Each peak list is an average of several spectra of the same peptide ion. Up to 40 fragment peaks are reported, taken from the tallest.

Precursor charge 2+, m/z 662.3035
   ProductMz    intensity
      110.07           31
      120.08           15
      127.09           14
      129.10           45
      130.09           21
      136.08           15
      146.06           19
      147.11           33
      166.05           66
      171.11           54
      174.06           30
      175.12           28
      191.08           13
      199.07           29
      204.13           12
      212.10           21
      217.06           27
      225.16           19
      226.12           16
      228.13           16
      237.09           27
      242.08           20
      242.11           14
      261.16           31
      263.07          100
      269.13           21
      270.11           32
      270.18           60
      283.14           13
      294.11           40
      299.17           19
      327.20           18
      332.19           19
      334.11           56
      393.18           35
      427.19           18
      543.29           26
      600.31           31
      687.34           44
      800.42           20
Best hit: M[Oxidation]DAW[Trp->Kynurenin]LSGPNANK - confident
Monoisotopic mass: 1322.5925 Da; Explained intensity: 46%; Backbone bonds with an ion: 9 of 11; Protein's organism: Escherichia coli
Ion assignments:
129.10,y1-H2O
130.09,y1-NH3
147.11,y1
199.07,b2-CH4SO
242.11,internal SGP
261.16,y2
263.07,b2
269.13,internal GPN
270.11,b3-CH4SO
283.14,internal PNA
332.19,y3
334.11,b3
543.29,y5
600.31,y6
687.34,y7
800.42,y8

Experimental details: The biological material was derived from Escherichia coli. Fragmented by HCD.